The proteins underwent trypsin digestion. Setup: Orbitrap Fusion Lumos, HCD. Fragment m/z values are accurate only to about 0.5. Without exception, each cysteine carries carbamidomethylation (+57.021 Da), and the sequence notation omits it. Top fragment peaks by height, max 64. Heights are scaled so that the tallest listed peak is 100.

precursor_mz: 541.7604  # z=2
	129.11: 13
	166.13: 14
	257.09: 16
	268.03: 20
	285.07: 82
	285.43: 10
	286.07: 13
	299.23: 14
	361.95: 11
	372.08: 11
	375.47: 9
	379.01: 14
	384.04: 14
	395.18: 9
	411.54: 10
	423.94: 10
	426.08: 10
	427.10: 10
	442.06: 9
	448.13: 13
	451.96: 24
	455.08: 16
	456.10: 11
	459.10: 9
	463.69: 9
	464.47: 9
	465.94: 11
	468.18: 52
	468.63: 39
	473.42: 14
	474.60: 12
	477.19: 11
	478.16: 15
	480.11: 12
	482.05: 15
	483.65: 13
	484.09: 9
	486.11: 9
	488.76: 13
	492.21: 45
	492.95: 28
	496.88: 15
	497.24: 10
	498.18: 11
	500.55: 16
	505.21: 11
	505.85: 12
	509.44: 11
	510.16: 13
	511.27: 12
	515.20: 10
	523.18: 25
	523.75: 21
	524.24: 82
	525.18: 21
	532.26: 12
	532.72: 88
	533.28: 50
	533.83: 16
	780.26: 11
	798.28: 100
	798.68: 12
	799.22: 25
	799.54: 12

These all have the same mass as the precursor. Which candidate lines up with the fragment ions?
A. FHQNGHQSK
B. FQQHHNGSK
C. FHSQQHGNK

Answer: C

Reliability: 98%
Peak annotations:
mz,ion
129.11,y1-H2O
257.09,a2
285.07,b2
372.08,b3
455.08,y4
468.18,y8++
532.72,precursor-H2O++
798.28,y7